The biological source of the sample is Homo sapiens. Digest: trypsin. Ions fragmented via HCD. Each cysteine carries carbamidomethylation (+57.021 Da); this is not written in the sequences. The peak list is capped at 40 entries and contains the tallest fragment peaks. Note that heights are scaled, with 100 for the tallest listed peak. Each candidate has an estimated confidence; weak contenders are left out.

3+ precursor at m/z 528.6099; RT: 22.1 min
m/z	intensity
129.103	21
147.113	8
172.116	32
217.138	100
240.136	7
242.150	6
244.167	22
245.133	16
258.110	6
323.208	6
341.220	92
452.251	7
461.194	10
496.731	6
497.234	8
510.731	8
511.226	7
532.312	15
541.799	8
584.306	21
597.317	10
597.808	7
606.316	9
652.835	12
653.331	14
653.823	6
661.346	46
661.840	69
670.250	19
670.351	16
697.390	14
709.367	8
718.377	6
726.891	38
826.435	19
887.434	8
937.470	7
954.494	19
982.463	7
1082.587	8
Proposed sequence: MLQEKQELNEPPK (prob. 0.99)
Molecular formula: C68H114N18O23S | Theoretical neutral mass: 1582.8025 Da | Share of listed intensity explained: 79% | Source protein: PDZ and LIM domain protein 1 (PDLIM1, O00151) | Species: Homo sapiens | Observed mass: 1582.808 Da | Residues the ladder does not order: N9-E10
What each peak is: 129.103 is y1-H2O, 147.113 is y1, 217.138 is a2, 242.150 is LQ internal, 244.167 is y2, 245.133 is b2, 258.110 is QE internal, 323.208 is y3-H2O, 341.220 is y3, 452.251 is y4-H2O, 541.799 is y9²⁺, 584.306 is y5, 597.317 is y10-H2O²⁺, 597.808 is y10-NH3²⁺, 606.316 is y10²⁺, 661.346 is y11-H2O²⁺, 661.840 is y11-NH3²⁺, 670.351 is y11²⁺, 697.390 is y6, 718.377 is y12-NH3²⁺, 726.891 is y12²⁺, 826.435 is y7, 887.434 is b7, 937.470 is y8-NH3, 954.494 is y8, 1082.587 is y9